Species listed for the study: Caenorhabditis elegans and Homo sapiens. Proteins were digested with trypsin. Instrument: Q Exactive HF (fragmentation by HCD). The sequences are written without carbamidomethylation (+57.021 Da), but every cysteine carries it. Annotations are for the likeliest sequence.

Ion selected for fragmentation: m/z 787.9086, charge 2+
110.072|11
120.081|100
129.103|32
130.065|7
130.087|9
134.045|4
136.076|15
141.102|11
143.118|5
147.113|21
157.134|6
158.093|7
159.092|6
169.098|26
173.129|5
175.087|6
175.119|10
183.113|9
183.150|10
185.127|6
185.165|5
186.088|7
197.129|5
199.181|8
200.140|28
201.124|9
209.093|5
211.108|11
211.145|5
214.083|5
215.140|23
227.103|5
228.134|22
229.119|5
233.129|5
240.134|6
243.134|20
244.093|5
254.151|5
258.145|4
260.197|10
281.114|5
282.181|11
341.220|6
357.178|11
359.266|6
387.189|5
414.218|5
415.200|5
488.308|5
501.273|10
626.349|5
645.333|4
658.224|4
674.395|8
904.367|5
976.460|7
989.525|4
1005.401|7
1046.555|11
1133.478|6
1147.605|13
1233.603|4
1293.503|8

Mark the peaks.
147.113: y1, 260.197: y2, 359.266: y3, 488.308: y4, 674.395: y5, 989.525: y8, 1046.555: y9, 1147.605: y10, 243.134: b2, 357.178: b3, 129.103: y1-H2O, 130.087: y1-NH3, 215.140: a2, 415.200: internal EVW, 159.092: immonium W

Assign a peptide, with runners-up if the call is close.
LENATGSEVWEVLK - almost certain, 99%

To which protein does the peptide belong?
RAD50-interacting protein 1 (CELE_Y49E10.21, E1B6W2, Caenorhabditis elegans), residues 11 to 24.

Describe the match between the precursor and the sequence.
A theoretical m/z of 787.9067 puts the error at +2.4 ppm.